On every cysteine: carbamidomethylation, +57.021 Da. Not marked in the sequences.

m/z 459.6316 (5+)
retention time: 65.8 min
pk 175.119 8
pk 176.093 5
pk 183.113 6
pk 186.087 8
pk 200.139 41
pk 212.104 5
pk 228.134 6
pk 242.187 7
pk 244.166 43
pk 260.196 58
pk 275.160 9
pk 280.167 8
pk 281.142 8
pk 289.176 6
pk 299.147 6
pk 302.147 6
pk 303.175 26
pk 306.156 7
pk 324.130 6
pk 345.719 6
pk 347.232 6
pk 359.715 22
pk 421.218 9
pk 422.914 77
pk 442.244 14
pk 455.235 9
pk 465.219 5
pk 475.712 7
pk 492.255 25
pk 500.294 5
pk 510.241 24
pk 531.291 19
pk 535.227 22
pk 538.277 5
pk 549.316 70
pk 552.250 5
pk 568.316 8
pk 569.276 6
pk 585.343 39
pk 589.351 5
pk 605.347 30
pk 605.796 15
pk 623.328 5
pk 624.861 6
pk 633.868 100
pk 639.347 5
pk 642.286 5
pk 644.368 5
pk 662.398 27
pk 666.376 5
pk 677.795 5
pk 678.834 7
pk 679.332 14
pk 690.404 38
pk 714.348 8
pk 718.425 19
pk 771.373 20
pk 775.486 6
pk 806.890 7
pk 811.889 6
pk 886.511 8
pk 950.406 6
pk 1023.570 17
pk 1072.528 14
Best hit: NSRPNIANAFHYQDKYDLK
Confidence in the match: probable
Modified residues: none
Precursor mass error: -1.0 ppm
Matched intensity: 14%
Bonds covered: 9 of 18
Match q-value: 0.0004
Protein: Protein DD3-3 (NEMVEDRAFT_v1g100529, A7S197)
Position in protein: 317-335
Protein's organism: Nematostella vectensis
Assignments:
242.187,y2-H2O
260.196,y2
455.235,b4
552.250,b5-NH3
569.276,b5
666.376,y5
678.834,y10^2
714.348,y11^2
771.373,y12^2
806.890,y13^2
1072.528,y8

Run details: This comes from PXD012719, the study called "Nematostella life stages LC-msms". Derived from Nematostella vectensis. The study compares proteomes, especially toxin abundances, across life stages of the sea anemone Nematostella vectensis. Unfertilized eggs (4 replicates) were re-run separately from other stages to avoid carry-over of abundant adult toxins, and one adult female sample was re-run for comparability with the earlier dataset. Peptides were generated by digestion with trypsin. Instrument = Q Exactive; fragmentation = HCD.